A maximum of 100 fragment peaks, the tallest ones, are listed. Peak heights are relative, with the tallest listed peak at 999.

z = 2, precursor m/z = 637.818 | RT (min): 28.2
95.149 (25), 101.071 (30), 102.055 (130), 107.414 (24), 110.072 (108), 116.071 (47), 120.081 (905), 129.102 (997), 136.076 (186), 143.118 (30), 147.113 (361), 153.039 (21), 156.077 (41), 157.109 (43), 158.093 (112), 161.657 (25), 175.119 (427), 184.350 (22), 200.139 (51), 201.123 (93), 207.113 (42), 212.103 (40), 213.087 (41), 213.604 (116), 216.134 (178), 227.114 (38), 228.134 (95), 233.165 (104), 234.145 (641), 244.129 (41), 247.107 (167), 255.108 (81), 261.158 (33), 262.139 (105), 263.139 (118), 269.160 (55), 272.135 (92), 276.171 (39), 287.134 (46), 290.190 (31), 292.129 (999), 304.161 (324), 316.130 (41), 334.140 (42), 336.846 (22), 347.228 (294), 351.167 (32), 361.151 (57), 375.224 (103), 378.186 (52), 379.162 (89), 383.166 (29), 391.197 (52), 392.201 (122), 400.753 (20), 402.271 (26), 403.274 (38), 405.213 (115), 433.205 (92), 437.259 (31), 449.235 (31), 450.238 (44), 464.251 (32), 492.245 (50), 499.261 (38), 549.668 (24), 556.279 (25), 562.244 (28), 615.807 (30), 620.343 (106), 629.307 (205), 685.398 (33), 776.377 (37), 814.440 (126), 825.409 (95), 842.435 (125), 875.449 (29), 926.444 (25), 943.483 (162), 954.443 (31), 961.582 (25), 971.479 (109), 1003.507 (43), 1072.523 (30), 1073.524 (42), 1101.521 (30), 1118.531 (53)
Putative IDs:
- RDQVTLEEER (very high)
Monoisotopic mass: 1273.6262 Da; Bond coverage: 8 of 9; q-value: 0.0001; Source protein: Kelch repeat-containing protein 3 (KEL3, Q08979); Protein positions: 622-631; Neutral mass: 1273.621 Da; Order not shown by the fragments: T5-L6
Labelled peaks:
mz,ion
101.071,immonium Q
102.055,immonium E
157.109,y(1)-H2O
158.093,y(1)-NH3
175.119,y(1)
255.108,b(2)-NH3
272.135,b(2)
287.134,y(2)-NH3
304.161,y(2)
383.166,b(3)-NH3
433.205,y(3)
499.261,b(4)
562.244,y(4)
629.307,parent-NH3(2+)
776.377,y(6)
814.440,a(7)
825.409,b(7)-NH3
842.435,b(7)
875.449,y(7)
943.483,a(8)
954.443,b(8)-NH3
971.479,b(8)
1003.507,y(8)
1118.531,y(9)

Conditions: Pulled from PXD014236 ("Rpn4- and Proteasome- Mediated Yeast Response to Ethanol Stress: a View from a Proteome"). The sample originates from Saccharomyces cerevisiae. The proteins had been digested by trypsin. These spectra were measured on Q Exactive HF.